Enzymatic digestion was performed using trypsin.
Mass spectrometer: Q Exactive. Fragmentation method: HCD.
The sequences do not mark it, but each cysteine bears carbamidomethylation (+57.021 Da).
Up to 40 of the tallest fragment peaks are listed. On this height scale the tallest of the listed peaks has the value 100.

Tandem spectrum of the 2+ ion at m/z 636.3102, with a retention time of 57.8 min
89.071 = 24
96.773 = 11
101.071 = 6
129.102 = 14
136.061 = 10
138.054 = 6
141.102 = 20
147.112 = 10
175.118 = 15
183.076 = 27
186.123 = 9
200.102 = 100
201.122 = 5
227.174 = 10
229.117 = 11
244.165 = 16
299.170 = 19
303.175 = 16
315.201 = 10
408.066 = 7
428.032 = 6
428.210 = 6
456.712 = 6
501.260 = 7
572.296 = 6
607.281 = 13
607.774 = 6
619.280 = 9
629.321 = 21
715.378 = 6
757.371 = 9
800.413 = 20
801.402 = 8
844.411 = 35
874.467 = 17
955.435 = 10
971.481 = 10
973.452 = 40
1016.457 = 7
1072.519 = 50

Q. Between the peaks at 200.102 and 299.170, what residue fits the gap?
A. Gap 99.068: valine (V), residue mass 99.068.

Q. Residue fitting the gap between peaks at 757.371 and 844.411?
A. The residue matching the gap of 87.040 is serine (S), residue mass 87.032.

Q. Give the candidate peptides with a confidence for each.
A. AQVESQGAADAPK
Posterior probability: 99%

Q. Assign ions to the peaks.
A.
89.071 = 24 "none"
96.773 = 11 "none"
101.071 = 6 "imm Q"
129.102 = 14 "y1-18"
136.061 = 10 "none"
138.054 = 6 "none"
141.102 = 20 "none"
147.112 = 10 "y1"
175.118 = 15 "none"
183.076 = 27 "b2-17"
186.123 = 9 "none"
200.102 = 100 "b2"
201.122 = 5 "internal-VE-28"
227.174 = 10 "none"
229.117 = 11 "internal-VE"
244.165 = 16 "y2"
299.170 = 19 "b3"
303.175 = 16 "none"
315.201 = 10 "y3"
408.066 = 7 "none"
428.032 = 6 "none"
428.210 = 6 "b4"
456.712 = 6 "none"
501.260 = 7 "y5"
572.296 = 6 "y6"
607.281 = 13 "none"
607.774 = 6 "none"
619.280 = 9 "none"
629.321 = 21 "y7"
715.378 = 6 "none"
757.371 = 9 "y8"
800.413 = 20 "none"
801.402 = 8 "none"
844.411 = 35 "y9"
874.467 = 17 "none"
955.435 = 10 "y10-18"
971.481 = 10 "none"
973.452 = 40 "y10"
1016.457 = 7 "none"
1072.519 = 50 "y11"

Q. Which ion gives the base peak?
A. The peak at m/z 200.102 is b2: the first 2 residues (AQ), charge 1+.